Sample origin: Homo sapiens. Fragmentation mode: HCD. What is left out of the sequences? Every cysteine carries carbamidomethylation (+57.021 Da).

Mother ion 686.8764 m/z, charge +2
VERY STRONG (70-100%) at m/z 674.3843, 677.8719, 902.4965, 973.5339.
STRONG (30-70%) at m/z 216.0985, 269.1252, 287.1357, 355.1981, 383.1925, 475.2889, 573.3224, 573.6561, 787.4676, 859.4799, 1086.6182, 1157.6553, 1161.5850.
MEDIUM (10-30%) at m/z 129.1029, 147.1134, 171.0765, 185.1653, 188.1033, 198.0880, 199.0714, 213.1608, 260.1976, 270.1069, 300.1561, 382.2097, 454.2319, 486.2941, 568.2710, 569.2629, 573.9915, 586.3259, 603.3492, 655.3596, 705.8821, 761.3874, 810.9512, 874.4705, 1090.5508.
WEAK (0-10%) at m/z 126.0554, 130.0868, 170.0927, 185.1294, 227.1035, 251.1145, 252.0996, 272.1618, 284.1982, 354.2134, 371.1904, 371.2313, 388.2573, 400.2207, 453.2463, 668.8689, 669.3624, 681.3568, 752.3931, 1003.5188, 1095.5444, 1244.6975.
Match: QSALADIAQSQLK
Posterior probability: 0.99
Not ruled out: none close
Modifications: none
Formula: C58H101N17O21
Theoretical neutral mass: 1371.7358 Da
Measured neutral mass: 1371.738 Da
Fragment assignments: 129.1029 is y1-H2O, 130.0868 is y1-NH3, 147.1134 is y1, 185.1294 is internal-AL, 188.1033 is a2, 198.0880 is b2-H2O, 199.0714 is b2-NH3, 216.0985 is b2, 260.1976 is y2, 269.1252 is b3-H2O, 270.1069 is b3-NH3, 272.1618 is internal-SAL, 287.1357 is b3, 300.1561 is internal-LAD, 371.1904 is internal-ALAD, 371.2313 is y3-NH3, 382.2097 is b4-H2O, 383.1925 is b4-NH3, 388.2573 is y3, 400.2207 is b4, 453.2463 is b5-H2O, 454.2319 is b5-NH3, 475.2889 is y4, 568.2710 is b6-H2O, 569.2629 is b6-NH3, 586.3259 is y5-NH3, 603.3492 is y5, 674.3843 is y6, 677.8719 is prec-H2O(2+), 681.3568 is b7-H2O, 752.3931 is b8-H2O, 787.4676 is y7, 902.4965 is y8, 973.5339 is y9, 1086.6182 is y10, 1095.5444 is b11-H2O, 1157.6553 is y11, 1244.6975 is y12